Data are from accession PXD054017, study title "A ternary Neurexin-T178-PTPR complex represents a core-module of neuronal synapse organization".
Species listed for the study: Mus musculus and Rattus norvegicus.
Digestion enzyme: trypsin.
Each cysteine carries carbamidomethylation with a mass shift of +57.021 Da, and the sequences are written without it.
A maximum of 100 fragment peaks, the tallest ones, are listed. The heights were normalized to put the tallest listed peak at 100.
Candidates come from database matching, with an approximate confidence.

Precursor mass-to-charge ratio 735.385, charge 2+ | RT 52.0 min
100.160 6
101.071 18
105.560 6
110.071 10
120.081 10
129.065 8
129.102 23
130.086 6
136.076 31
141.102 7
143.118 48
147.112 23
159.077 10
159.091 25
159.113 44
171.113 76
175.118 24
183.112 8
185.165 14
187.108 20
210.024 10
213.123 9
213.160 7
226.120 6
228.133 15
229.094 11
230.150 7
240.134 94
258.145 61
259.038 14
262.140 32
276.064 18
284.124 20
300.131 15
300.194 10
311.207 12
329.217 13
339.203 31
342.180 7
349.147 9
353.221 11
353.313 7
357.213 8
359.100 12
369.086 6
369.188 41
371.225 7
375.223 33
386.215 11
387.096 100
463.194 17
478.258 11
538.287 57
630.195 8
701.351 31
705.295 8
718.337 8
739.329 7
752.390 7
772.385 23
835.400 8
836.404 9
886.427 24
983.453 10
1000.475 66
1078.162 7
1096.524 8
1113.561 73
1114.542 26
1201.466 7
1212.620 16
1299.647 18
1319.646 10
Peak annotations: y_1 at 147.112, y_2 at 262.140, y_3 at 375.223, y_4 at 538.287, y_5 at 701.351, y_6 at 772.385, y_7 at 886.427, y_8 at 1000.475, y_9 at 1113.561, y_10 at 1212.620, y_11 at 1299.647, b_2 at 171.113, b_3 at 258.145, b_4 at 357.213, y_1-18 at 129.102, y_1-17 at 130.086, y_8-17 at 983.453, y_9-17 at 1096.524, b_3-18 at 240.134, b_4-18 at 339.203, b_8-17 at 752.390, a_2 at 143.118, a_3 at 230.150, a_4 at 329.217, AS internal at 159.077, SV-28 internal at 159.113, VL-28 internal at 185.165, SV internal at 187.108, VL internal at 213.160, LN internal at 228.133, NN internal at 229.094, NNA internal at 300.131, SVL internal at 300.194, LNN internal at 342.180, NNAY internal at 463.194, immonium Y at 136.076
Leading candidate: VASVLNNAYYLDK (confidence 0.99)
Mods: none
Chemical formula: C67H104N16O21
Calculated monoisotopic mass: 1468.7562 Da
Precursor neutral mass: 1468.755 Da
Residues the ladder does not order: V1-A2